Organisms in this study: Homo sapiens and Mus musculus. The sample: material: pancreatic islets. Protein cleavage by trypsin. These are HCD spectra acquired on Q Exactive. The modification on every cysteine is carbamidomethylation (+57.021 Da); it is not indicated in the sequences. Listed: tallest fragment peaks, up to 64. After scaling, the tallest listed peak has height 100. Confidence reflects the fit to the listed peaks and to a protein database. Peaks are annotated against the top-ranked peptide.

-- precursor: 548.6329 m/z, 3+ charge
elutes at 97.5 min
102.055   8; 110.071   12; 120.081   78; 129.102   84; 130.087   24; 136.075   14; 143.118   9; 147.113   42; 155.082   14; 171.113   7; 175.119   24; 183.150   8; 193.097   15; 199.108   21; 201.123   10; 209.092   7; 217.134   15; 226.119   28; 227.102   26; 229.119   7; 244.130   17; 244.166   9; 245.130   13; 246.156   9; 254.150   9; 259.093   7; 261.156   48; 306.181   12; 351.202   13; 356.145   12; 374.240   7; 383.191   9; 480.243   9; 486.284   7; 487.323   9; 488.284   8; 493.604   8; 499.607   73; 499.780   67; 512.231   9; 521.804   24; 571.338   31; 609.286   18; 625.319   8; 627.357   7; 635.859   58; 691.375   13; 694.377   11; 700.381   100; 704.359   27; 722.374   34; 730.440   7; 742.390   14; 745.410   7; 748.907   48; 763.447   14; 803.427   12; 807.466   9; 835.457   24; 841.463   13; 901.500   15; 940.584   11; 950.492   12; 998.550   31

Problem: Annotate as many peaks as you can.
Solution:
ion	m/z
y1	175.119
y8^2+	486.284
y9^2+	521.804
y10^2+	571.338
y11^2+	635.859
y12^2+	700.381
y13^2+	748.907
y13^3+	499.607
b2	245.130
y6-NH3	742.390
y12-H2O^2+	691.375
a2	217.134
internal PEE	356.145
immonium E	102.055
immonium F	120.081

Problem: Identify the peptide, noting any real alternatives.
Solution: FPEEVAIVEELGRR, probability 99%